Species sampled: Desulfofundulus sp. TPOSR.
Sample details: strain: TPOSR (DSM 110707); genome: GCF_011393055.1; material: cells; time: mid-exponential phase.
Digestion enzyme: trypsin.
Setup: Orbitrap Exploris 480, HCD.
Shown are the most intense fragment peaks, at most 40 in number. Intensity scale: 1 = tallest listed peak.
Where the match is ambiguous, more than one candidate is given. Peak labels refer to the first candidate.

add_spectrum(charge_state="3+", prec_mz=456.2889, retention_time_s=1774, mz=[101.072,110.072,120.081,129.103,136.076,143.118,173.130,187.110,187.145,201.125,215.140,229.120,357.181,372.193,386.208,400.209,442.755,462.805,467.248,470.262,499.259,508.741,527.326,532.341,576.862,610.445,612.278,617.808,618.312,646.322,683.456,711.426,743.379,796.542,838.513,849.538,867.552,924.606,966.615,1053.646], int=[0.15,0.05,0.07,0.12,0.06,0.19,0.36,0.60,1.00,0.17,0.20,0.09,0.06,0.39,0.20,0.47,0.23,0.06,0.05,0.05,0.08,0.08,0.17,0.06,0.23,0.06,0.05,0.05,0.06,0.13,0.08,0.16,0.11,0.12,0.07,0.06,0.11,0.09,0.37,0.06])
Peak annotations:
y2: 187.110
y6: 683.456
y7: 796.542
y8: 924.606
y8++: 462.805
y9: 1053.646
y9++: 527.326
y10++: 576.862
b2: 215.140
a2: 187.145
int(VEQ): 357.181
int(LVEQ): 470.262
imm Q: 101.072
Sequence: TLVEQLIRVKPA
Confidence: 99%
Formula: C62H111N17O17
Matched intensity: 42%
Protein: Large ribosomal subunit protein uL1 (rplA, A0A1M6LZI2)
Location: 192-203
Order not fixed by the main ion series: T1-L2, I7-K10, P11-A12